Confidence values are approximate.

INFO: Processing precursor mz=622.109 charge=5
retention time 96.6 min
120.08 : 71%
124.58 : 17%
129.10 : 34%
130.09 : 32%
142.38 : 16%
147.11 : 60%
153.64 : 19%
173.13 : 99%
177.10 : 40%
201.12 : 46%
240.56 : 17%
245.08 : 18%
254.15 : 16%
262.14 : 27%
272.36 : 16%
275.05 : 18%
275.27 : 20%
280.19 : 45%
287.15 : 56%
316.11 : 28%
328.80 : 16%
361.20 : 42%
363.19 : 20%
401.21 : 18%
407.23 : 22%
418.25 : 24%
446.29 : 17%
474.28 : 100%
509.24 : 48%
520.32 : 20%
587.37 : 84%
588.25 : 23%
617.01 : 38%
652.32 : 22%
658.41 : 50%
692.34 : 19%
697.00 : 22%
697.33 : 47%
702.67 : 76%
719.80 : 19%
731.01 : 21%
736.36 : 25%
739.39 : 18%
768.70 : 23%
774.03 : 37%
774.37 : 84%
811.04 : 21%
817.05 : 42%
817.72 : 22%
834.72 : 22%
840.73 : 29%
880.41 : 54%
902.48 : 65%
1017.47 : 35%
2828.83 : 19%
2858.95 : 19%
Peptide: [Carbamidomethyl]-FRLIAEDVQGRNVLC[Carbamidomethyl]NFHGMDLTTDK - likely, 75%; or something else - unlikely, 25%
Observed mass: 3105.509 Da
Annotated peaks:
m/z 147.11: y1
m/z 262.14: y2
m/z 363.19: y3
m/z 692.34: y6
m/z 880.41: y8
m/z 1017.47: y9
m/z 509.24: y9(2+)
m/z 719.80: y12(2+)
m/z 702.67: y18(3+)
m/z 774.03: y20(3+)
m/z 817.05: y21(3+)
m/z 840.73: y22(3+)
m/z 361.20: b2
m/z 474.28: b3
m/z 587.37: b4
m/z 658.41: b5
m/z 902.48: b7
m/z 129.10: y1-H2O
m/z 130.09: y1-NH3
m/z 177.10: a1
m/z 446.29: a3
m/z 245.08: internal ED
m/z 316.11: internal AED
m/z 120.08: imm. F
m/z 774.37: y20(3+) M+1

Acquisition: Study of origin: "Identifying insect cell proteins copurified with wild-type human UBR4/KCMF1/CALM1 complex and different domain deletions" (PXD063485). Organism: Trichoplusia ni. Conditions of this sample: strain: High Five cells; material: purified recombinant human UBR4/KCMF1/CALM1 complex with copurified insect proteins; extract: HisTrap affinity and size-exclusion purification. Digestion: trypsin. The measurements used Orbitrap Exploris 480 as the mass spectrometer and HCD for fragmentation.